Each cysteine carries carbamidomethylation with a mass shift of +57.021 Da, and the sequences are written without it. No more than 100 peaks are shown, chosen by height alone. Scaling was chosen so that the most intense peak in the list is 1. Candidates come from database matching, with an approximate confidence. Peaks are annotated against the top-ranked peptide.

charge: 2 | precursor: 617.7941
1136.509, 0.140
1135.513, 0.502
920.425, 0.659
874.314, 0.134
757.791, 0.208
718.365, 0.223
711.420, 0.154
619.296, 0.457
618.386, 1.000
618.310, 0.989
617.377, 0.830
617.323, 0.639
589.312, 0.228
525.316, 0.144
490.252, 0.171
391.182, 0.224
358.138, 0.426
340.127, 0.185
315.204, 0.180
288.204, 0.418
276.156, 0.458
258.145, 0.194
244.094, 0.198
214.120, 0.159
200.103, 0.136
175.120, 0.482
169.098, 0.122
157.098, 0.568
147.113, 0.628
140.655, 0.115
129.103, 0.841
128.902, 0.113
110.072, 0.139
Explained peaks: 147.113 (y1 +K) | 276.156 (y2 +E) | 391.182 (y3 +N(deam)) | 490.252 (y4 +V) | 718.365 (y6 +VE) | 920.425 (y8 +SD) | 1135.513 (y11 +GGT) | 157.098 (b2 +VG) | 214.120 (b3 +G) | 258.145 (y2-H2O) | 129.103 (a2) | 1136.509 (y11 iso1)
Putative peptide: VGGTSDVEVN(deam)EK
Confidence: very high
Calculated monoisotopic mass: 1233.5725 Da | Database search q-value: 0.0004 | Precursor neutral mass: 1233.574 Da | Residues whose order the peaks leave open: S5-D6, V7-E8

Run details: Sample conditions: material: SDS-PAGE gel band of immunoprecipitate; treatment: immunoprecipitation with monoclonal antibody; extract: antibody pull-down, in-gel digest. Proteolytic enzyme: trypsin. Fragmentation | HCD.